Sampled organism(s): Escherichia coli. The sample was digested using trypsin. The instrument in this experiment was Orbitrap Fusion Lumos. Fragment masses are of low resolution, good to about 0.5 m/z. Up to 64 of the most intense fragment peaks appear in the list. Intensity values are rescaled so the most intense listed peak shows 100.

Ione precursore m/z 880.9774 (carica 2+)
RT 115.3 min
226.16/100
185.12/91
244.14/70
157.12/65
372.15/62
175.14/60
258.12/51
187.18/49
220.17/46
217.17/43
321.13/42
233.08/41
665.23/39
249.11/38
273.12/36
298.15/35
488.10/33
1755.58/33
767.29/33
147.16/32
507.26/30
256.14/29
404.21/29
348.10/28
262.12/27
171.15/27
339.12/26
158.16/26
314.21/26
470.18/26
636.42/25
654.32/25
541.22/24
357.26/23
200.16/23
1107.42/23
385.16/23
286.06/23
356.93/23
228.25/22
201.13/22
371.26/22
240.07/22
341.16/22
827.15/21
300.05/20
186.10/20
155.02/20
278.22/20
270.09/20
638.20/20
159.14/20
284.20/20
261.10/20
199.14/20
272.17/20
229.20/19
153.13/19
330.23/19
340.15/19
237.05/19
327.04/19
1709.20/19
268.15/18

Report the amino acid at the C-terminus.
Residue: lysine (K).

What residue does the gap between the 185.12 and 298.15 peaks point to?
The gap equals 113.03 and corresponds to leucine or isoleucine (L/I), which has a residue mass of 113.08.

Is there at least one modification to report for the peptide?
The answer is no.

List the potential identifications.
IALDKIIVQEMGESSK
Probability: 0.99
Also possible: none found

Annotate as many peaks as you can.
y1 (147.16) | y3 (321.13) | y5 (507.26) | y6 (638.20) | y7 (767.29) | y10 (1107.42) | b2 (185.12) | b3 (298.15) | b5 (541.22) | b6 (654.32) | b6-18 (636.42) | a2 (157.12) | a3 (270.09) | a4 (385.16)

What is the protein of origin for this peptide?
Uncharacterized protein YggN (yggN, P0ADT1), residues 100 to 115.

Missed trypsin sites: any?
Yes: after K5 (1 in all).